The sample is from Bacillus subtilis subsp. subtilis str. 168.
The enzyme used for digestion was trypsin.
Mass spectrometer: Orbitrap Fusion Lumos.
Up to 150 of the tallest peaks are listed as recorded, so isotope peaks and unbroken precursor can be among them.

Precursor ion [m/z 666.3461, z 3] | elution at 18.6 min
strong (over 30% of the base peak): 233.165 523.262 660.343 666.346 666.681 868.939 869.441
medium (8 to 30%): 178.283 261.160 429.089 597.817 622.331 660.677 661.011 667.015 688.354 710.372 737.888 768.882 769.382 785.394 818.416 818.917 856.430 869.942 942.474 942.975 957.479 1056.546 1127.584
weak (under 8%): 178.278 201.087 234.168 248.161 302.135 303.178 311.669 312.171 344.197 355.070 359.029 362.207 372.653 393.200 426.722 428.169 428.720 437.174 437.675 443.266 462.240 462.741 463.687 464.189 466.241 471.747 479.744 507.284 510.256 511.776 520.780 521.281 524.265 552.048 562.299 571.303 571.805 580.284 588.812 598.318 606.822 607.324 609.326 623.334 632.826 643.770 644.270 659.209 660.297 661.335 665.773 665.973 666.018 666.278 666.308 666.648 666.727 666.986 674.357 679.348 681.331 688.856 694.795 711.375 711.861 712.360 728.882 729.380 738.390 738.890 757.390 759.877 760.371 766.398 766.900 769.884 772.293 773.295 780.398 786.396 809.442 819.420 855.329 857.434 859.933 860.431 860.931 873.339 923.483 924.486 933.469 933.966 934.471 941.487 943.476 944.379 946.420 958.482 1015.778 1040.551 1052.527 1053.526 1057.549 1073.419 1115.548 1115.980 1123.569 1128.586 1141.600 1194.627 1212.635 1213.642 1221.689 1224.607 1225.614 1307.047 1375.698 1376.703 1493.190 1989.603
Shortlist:
1. LFTVNTGHAVTAYVGYQR: 0.99
Mods: none | Calculated monoisotopic mass: 1996.0167 Da | Precursor mass error: -0.1 ppm | Explained intensity: 80% | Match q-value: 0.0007 | Species: Bacillus subtilis | Neutral mass: 1996.016 Da | Residues whose order the peaks leave open: Q17-R18
Peak assignments: 233.165 [a2], 234.168 [a2 13C], 261.160 [b2], 303.178 [y2], 311.669 [y5^2], 312.171 [y5^2 13C], 344.197 [b3-18], 362.207 [b3], 393.200 [y6^2], 426.722 [b8-18^2], 428.720 [y7^2], 443.266 [b4-18], 462.240 [b9-18^2], 466.241 [y3], 511.776 [b10-18^2], 520.780 [b10^2], 521.281 [b10^2 13C], 523.262 [y4], 524.265 [y4 13C], 562.299 [b11-18^2], 571.303 [b11^2], 571.805 [b11^2 13C], 597.817 [b12-18^2], 598.318 [b12-18^2 13C], 606.822 [b12^2], 607.324 [b12^2 13C], 622.331 [y5], 623.334 [y5 13C], 632.826 [y11^2], 660.343 [precursor-18^3], 660.677 [precursor-18^3 13C], 661.011 [precursor-18^3 13C2], 661.335 [y12^2], 666.346 [precursor^3], 666.681 [precursor^3 13C], 667.015 [precursor^3 13C2], 679.348 [b13-18^2], 688.354 [b13^2], 688.856 [b13^2 13C], 711.861 [y13^2], 712.360 [y13^2 13C], 728.882 [b14-18^2], 729.380 [b14-18^2 13C], 737.888 [b14^2], 738.390 [b14^2 13C], 738.890 [b14^2 13C2], 757.390 [b15-18^2], 759.877 [y14-18^2], 766.398 [b15^2], 766.900 [b15^2 13C], 768.882 [y14^2], 769.382 [y14^2 13C], 769.884 [y14^2 13C2], 785.394 [y6], 786.396 [y6 13C], 818.416 [y15^2], 818.917 [y15^2 13C], 819.420 [y15^2 13C2], 856.430 [y7], 857.434 [y7 13C], 859.933 [y16-18^2], 860.431 [y16-18^2 13C], 860.931 [y16-18^2 13C2], 868.939 [y16^2], 869.441 [y16^2 13C], 869.942 [y16^2 13C2], 933.469 [y17-18^2], 933.966 [y17-18^2 13C], 934.471 [y17-18^2 13C2], 941.487 [b9], 942.474 [y17^2], 942.975 [y17^2 13C], 943.476 [y17^2 13C2], 957.479 [y8], 958.482 [y8 13C], 1040.551 [b10], 1056.546 [y9], 1057.549 [y9 13C], 1127.584 [y10], 1128.586 [y10 13C], 1141.600 [b11], 1194.627 [b12-18], 1212.635 [b12], 1213.642 [b12 13C], 1375.698 [b13], 1376.703 [b13 13C]